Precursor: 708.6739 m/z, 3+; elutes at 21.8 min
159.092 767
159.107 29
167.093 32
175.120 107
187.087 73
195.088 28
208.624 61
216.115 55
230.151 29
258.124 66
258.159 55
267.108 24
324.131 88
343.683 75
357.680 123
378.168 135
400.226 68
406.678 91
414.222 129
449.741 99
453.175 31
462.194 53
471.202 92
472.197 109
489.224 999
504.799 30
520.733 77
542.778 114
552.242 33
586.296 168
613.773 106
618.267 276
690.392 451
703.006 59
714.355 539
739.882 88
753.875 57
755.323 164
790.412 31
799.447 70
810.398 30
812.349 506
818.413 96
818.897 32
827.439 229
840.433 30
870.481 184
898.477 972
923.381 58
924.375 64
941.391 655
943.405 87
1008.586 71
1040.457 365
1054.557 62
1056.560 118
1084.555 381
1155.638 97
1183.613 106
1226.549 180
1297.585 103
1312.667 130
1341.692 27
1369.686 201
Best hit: [+57.0215]-SIRGDQIAWVEGHEPGC[+57.0215]R, probability 0.30 or SIRGD[+57.0215]QIAWVEGHEPGC[+57.0215]R, probability 0.30
Neutral mass: 2123.000 Da
Labelled peaks for the first candidate: imm. W = 159.092; int GH-28 = 167.093; y1 = 175.120; int GH = 195.088; a2 = 230.151; int AW = 258.124; int HE = 267.108; int EGH = 324.131; b6(2+) = 357.680; y6(2+) = 378.168; y7(2+) = 406.678; b7(2+) = 414.222; b8(2+) = 449.741; int EGHE = 453.175; y8-18(2+) = 462.194; y8(2+) = 471.202; y4-17 = 472.197; y4 = 489.224; y9(2+) = 520.733; b9(2+) = 542.778; b5 = 586.296; y10(2+) = 613.773; y5 = 618.267; prec-17(3+) = 703.006; b6 = 714.355; b13(2+) = 753.875; y6 = 755.323; a7 = 799.447; y7 = 812.349; b7 = 827.439; a8 = 870.481; b8 = 898.477; y8-18 = 923.381; y8 = 941.391; y9 = 1040.457; a9 = 1056.560; b9 = 1084.555; b10 = 1183.613; y10 = 1226.549; y11 = 1297.585; b11 = 1312.667; a12 = 1341.692; b12 = 1369.686

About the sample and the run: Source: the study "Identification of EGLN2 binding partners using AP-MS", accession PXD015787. The material is from Homo sapiens. Conditions of this sample: material: cell lysate GST pull-down; extract: GST affinity purification, tryptic peptides. enzyme=trypsin. Note that the data were acquired on Q Exactive with HCD fragmentation.